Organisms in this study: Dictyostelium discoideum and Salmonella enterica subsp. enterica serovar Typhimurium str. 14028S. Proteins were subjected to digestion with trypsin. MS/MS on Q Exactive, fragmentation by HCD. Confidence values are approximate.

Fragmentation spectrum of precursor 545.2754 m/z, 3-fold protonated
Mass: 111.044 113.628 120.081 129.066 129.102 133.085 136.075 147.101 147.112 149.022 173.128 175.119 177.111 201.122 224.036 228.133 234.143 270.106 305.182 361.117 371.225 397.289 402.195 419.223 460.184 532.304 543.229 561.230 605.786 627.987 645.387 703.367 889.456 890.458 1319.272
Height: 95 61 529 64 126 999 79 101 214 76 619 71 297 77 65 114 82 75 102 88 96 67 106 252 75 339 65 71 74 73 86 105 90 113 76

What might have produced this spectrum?
TVAEC(+57.02)LADELINASK, 99%

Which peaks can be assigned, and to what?
a2+: 173.128
y5+: 532.304
y4+: 419.223
y1+: 147.112
y1-H2O+: 129.102
y4-NH3+: 402.195
y3+: 305.182
y8+: 889.456
internal AEC(+57.02): 361.117
y6+: 645.387
y2+: 234.143
b2+: 201.122
internal VAEC(+57.02): 460.184
b5+: 561.230

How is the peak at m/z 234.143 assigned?
m/z 234.143: y2+, the last 2 residues (SK), charge 1+.

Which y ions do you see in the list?
y1, y2, y3, y4, y5, y6 and y8.